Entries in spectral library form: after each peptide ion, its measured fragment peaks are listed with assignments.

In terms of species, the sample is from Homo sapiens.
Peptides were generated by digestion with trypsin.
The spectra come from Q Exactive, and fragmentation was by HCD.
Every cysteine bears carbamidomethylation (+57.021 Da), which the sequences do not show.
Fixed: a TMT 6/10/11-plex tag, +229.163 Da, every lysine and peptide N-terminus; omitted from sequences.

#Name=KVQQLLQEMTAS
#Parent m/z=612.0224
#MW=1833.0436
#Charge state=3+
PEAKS
x=120.081 | y=10
x=136.076 | y=2
x=145.097 | y=9 | id=internal TA-CO
x=159.077 | y=6 | id=y2-H2O
x=167.082 | y=2
x=173.092 | y=8 | id=internal TA
x=175.119 | y=2
x=177.087 | y=8 | id=y2
x=195.077 | y=1
x=199.181 | y=2
x=215.085 | y=6 | id=internal MT-H2O
x=230.170 | y=17 | id=tag ion
x=233.096 | y=3 | id=internal MT
x=240.097 | y=3 | id=internal QE-H2O
x=241.082 | y=5
x=242.150 | y=3 | id=internal QL
x=243.080 | y=6
x=248.180 | y=10
x=258.109 | y=6 | id=internal QE
x=260.124 | y=2 | id=y3-H2O
x=280.220 | y=2
x=294.218 | y=2 | id=b1²⁺
x=314.875 | y=2
x=318.069 | y=5
x=326.118 | y=4
x=343.752 | y=8 | id=b2²⁺
x=355.071 | y=1
x=365.239 | y=2
x=376.276 | y=11
x=393.784 | y=2
x=407.781 | y=24 | id=b3²⁺
x=416.295 | y=10
x=447.312 | y=3
x=454.179 | y=2
x=457.814 | y=24
x=471.312 | y=7
x=471.811 | y=90 | id=b4²⁺
x=514.356 | y=25
x=527.856 | y=7
x=528.312 | y=3
x=528.353 | y=100 | id=b5²⁺
x=570.899 | y=7
x=584.895 | y=69 | id=b6²⁺
x=587.429 | y=5 | id=b1
x=593.410 | y=12
x=634.926 | y=8
x=635.429 | y=8
x=648.925 | y=59 | id=b7²⁺
x=648.979 | y=2
x=686.496 | y=2 | id=b2
x=690.932 | y=2
x=691.442 | y=6
x=699.447 | y=7
x=704.931 | y=2 | id=b8-NH3²⁺
x=705.433 | y=5
x=713.445 | y=31 | id=b8²⁺
x=779.464 | y=2
x=814.557 | y=6 | id=b3
x=820.483 | y=1 | id=b10-H2O²⁺
x=820.985 | y=2 | id=b10-H2O²⁺+i
x=942.615 | y=8 | id=b4
x=1055.704 | y=6 | id=b5
x=1168.784 | y=6 | id=b6
x=1349.454 | y=1
Match probability: 99%